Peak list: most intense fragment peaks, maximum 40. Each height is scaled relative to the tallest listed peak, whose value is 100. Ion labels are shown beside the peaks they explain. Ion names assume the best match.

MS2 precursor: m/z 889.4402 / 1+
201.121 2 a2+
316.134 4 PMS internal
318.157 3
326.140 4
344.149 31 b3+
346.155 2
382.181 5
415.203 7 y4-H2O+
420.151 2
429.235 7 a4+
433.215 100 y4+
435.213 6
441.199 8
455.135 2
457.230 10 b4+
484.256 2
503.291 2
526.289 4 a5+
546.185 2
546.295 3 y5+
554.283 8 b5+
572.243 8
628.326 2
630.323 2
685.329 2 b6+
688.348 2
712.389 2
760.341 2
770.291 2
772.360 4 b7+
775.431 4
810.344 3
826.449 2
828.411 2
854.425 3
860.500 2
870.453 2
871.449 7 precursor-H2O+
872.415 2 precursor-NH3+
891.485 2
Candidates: {"DLDIPMSV": "50%", "DIDIPMSV": "50%"}
Mass alone cannot separate the I and L versions.
Neutral mass: 888.433 Da

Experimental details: Species sampled: Homo sapiens. Sample conditions: material: pancreatic islets; clinical group: non-diabetic donor; treatment: none (untreated); extract: HLA class I-bound peptides (W6/32 immunoprecipitation). These are peptides measured without any protease digest. Spectra from timsTOF SCP.